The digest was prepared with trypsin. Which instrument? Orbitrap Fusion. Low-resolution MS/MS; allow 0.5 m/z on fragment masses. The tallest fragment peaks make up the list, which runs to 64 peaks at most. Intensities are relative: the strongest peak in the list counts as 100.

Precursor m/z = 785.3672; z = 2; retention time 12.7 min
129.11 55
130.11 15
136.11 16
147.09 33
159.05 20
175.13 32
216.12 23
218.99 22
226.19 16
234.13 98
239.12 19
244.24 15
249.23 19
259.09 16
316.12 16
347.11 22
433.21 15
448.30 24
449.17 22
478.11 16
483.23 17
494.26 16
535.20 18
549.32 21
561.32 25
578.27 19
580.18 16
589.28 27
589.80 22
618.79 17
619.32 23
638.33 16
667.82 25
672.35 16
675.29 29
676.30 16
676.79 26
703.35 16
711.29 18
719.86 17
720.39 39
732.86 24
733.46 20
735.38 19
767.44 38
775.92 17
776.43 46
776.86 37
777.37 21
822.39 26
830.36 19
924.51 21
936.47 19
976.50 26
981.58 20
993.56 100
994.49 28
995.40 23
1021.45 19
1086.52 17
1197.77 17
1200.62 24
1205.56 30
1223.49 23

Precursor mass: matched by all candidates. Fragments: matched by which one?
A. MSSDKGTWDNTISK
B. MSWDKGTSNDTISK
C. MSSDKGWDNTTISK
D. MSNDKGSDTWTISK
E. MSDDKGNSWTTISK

Answer: E
How many b and y ions does each candidate match? 12 for A, 10 for B, 12 for C, 14 for D and 17 for E.

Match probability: 99%
Annotation: y9 = 993.56 | y2 = 234.13 | y1-H2O = 129.11 | p-H2O^2+ = 776.43 | y1 = 147.09 | b11-H2O = 1205.56 | y9 iso1 = 994.49 | y7 = 822.39 | y9-NH3 = 976.50 | y10^2+ = 561.32 | y4 = 448.30 | b11 = 1223.49 | y2-H2O = 216.12 | b4 = 449.17 | b2 = 218.99 | y3 = 347.11 | y5 = 549.32 | immonium W = 159.05 | y8 = 936.47 | b9 = 1021.45 | y6 = 735.38 | y11^2+ = 618.79 | y13^2+ = 719.86 | b3-H2O = 316.12